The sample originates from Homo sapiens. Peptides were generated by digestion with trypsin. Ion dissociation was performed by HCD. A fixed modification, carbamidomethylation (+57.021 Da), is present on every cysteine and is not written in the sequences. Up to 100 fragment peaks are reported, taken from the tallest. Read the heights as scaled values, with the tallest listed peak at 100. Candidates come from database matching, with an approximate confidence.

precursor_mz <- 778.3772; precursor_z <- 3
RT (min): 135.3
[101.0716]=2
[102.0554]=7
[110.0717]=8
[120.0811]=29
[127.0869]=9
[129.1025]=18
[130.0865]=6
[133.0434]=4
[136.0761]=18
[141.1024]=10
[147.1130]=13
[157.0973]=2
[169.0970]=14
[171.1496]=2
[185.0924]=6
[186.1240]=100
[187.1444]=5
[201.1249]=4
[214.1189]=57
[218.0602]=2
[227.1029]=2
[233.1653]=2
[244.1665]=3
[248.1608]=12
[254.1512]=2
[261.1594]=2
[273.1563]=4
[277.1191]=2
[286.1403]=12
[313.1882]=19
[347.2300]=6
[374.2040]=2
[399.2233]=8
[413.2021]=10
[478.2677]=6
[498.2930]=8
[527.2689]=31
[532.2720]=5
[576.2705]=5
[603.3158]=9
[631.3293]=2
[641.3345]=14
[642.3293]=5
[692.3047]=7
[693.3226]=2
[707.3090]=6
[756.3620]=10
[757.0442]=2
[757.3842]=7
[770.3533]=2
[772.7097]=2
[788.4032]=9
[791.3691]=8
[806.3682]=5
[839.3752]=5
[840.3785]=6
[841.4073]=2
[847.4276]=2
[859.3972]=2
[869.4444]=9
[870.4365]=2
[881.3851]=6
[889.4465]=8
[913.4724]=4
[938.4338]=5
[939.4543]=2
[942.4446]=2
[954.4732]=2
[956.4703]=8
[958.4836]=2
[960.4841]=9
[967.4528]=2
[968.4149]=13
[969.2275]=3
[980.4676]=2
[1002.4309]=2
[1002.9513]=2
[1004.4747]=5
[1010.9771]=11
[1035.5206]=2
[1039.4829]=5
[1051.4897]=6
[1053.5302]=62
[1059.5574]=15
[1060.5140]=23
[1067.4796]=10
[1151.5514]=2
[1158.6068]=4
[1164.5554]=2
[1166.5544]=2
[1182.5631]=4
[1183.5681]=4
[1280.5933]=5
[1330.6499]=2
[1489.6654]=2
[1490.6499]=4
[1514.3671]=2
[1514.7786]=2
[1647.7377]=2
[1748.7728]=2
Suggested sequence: NVVSGKTSACFEPSLDYMVTK [confident, 99%]
Modifications: only the fixed ones; Calculated monoisotopic mass: 2332.1079 Da; Mass error: +0.8 ppm; Matched intensity: 66%; Cleavages seen: 17 of 20; Species: Homo sapiens; Observed mass: 2332.110 Da; Stretches of unproven order: N1-V2, G5-K6, S8-A9
Assignments: 186.1240 a2, 1053.5302 y9, 214.1189 b2, 527.2689 y9^2, 120.0811 immonium F, 1060.5140 y19^2, 313.1882 b3, 129.1025 y1-H2O, 136.0761 immonium Y, 641.3345 y5, 147.1130 y1, 248.1608 y2, 1010.9771 y18^2, 413.2021 PSLD internal, 756.3620 y6, 869.4444 y7, 956.4703 y8, 102.0554 immonium E, 478.2677 y4, 1051.4897 y19-H2O^2, 347.2300 y3, 130.0865 y1-NH3, 185.0924 PS internal, 707.3090 PSLDYM internal, 1280.5933 b12, 1004.4747 b10, 576.2705 b11^2, 273.1563 SGK internal, 1183.5681 y10+i, 201.1249 SL internal, 133.0434 immonium C(cam), 1182.5631 y10, 967.4528 y17^2, 1164.5554 y10-H2O, 1489.6654 y12, 1748.7728 y15, 939.4543 y8-NH3, 277.1191 FE internal, 1151.5514 b11, 374.2040 SGKT internal, 1035.5206 y9-H2O, 157.0973 PS-CO internal, 227.1029 EP internal, 772.7097 prec-NH3^3, 1647.7377 y14